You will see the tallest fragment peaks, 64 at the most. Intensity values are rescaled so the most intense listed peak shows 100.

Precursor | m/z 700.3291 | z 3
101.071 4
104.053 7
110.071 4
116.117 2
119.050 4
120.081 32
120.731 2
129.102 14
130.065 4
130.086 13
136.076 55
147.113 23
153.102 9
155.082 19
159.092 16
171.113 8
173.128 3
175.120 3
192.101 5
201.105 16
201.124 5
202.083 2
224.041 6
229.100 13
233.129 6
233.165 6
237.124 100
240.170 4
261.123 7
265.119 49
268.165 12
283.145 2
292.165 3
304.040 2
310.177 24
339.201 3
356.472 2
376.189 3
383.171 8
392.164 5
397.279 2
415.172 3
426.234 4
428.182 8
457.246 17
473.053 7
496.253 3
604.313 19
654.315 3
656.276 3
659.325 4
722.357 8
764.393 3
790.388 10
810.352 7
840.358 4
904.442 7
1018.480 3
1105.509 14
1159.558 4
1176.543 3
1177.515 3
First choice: TYYPMPGLASNNWFFYK 99%
Modified residues: none
Elemental formula: C103H135N21O25S
Calculated mass: 2097.9659 Da
Intensity explained: 83%
Cleavages seen: 13 of 16
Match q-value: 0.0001
From protein: Ribonucleoside-diphosphate reductase subunit alpha (nrdE, P50620)
Residues: 611-627
Organism: Bacillus subtilis
Observed mass: 2097.965 Da
Order not fixed by the main ion series: T1-Y2, P4-M5, P6-G7
Peak annotations: 237.12 = a2, 136.08 = imm Y, 265.12 = b2, 120.08 = imm F, 310.18 = y2, 147.11 = y1, 604.31 = y4, 155.08 = internal PG, 457.25 = y3, 201.11 = internal PM-CO, 159.09 = imm W, 129.10 = y1-H2O, 1105.51 = y8, 130.09 = y1-NH3, 229.10 = internal PM, 268.17 = internal PGL, 790.39 = y5, 722.36 = y12 2+, 171.11 = internal GL, 428.18 = b3, 104.05 = imm M, 904.44 = y6, 810.35 = b7, 261.12 = internal YP, 233.13 = internal YP-CO, 392.16 = internal YPM, 426.23 = internal PGLAS, 1018.48 = y7, 292.17 = y2-H2O, 1176.54 = y9, 415.17 = internal NNW, 656.28 = b5, 339.20 = internal PGLA, 202.08 = internal SN

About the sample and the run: Organism of origin: Bacillus subtilis subsp. subtilis str. 168. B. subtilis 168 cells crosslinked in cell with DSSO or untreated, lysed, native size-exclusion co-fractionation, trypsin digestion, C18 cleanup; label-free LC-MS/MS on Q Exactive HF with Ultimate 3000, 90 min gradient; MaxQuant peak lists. Recorded for this sample: strain: 168. Proteolysis was carried out with trypsin.